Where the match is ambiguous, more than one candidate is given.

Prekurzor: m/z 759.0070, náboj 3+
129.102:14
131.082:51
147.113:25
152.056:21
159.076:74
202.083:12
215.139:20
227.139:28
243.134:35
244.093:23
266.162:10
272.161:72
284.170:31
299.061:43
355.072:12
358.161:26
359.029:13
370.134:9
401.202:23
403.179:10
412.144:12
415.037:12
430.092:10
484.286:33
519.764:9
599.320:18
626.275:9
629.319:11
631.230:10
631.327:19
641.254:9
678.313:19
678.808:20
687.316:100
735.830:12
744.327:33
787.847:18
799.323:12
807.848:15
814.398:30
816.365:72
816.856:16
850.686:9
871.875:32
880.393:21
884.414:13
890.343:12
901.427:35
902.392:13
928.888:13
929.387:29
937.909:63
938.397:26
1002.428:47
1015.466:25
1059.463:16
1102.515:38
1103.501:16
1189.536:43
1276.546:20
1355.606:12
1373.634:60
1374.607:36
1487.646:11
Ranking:
* SALEDQGSNPSSSNSSQDSLHK [99%]
Calculated monoisotopic mass: 2273.9996 Da | Error: -0.2 ppm | Intensity explained: 76% | Source protein: Liprin-alpha-4 (PPFIA4, O75335) | Neutral mass: 2273.999 Da | Order not fixed by the main ion series: S1-A2, P10-S11, S16-Q17, S19-L20
Explained peaks: y1 at 147.113 | y2 at 284.170 | y4 at 484.286 | y5 at 599.320 | y7 at 814.398 | y8 at 901.427 | y9 at 1015.466 | y10 at 1102.515 | y11 at 1189.536 | y13 at 1373.634 | y13^2+ at 687.316 | y14 at 1487.646 | y14^2+ at 744.327 | y15^2+ at 787.847 | y16^2+ at 816.365 | y17^2+ at 880.393 | y18^2+ at 937.909 | y19^2+ at 1002.428 | b2 at 159.076 | b3 at 272.161 | b4 at 401.202 | b9 at 902.392 | y1-18 at 129.102 | y2-18 at 266.162 | y8-17 at 884.414 | y13-18 at 1355.606 | y13-18^2+ at 678.313 | y13-17^2+ at 678.808 | y14-17^2+ at 735.830 | y16-17^2+ at 807.848 | y17-17^2+ at 871.875 | y18-18^2+ at 928.888 | y18-17^2+ at 929.387 | b6-18 at 626.275 | a2 at 131.082 | int SN at 202.083 | int LE-28 at 215.139 | int LE at 243.134 | int DQ at 244.093 | int LED at 358.161

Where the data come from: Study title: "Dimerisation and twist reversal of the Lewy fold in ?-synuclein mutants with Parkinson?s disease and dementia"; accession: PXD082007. The biological source of the sample is Homo sapiens. Recorded for this sample: material: brain; extract: sarkosyl-insoluble fraction; method: label-free LC-MS/MS, Q Exactive Plus. The protein sample was treated with trypsin for digestion. Spectra were acquired by HCD fragmentation.